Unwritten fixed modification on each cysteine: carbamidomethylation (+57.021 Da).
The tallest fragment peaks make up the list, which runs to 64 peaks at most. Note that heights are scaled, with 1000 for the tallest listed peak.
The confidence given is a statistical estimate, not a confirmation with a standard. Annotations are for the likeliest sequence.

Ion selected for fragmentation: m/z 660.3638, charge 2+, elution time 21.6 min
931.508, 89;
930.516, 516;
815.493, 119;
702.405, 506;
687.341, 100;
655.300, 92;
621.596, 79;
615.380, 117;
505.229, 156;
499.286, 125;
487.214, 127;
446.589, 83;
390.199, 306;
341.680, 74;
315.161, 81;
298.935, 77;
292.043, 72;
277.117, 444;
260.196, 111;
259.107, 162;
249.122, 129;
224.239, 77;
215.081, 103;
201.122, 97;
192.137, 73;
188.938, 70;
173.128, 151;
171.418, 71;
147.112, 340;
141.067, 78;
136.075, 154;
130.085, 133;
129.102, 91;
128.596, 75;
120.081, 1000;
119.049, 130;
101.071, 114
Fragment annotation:
y1 +K: 147.112
y2 +I: 260.196
y5 +VQQ: 615.380
y6 +S: 702.405
y7 +L: 815.493
y8 +D: 930.516
b2 +(fo)-TF: 277.117
b3 +L: 390.199
b4 +D: 505.229
y1-H2O: 129.102
y1-NH3: 130.085
y4-NH3: 499.286
b2-H2O: 259.107
b4-H2O: 487.214
b6-H2O: 687.341
a2: 249.122
internal-LS-CO: 173.128
internal-LS: 201.122
imm(Q): 101.071
imm(F): 120.081
Candidate: (fo)-TFLDLSVQQIK, 0.90
Molecular formula: C60H98N14O19 | Mass error: -0.2 ppm | Matched intensity: 77% | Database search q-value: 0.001 | Protein's organism: Dictyostelium discoideum

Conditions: Species listed for the study: Dictyostelium discoideum and Salmonella enterica subsp. enterica serovar Typhimurium str. 14028S. Sample conditions: fraction: gel slice 5. Proteins were subjected to digestion with trypsin. Note that the data were acquired on Q Exactive with HCD fragmentation.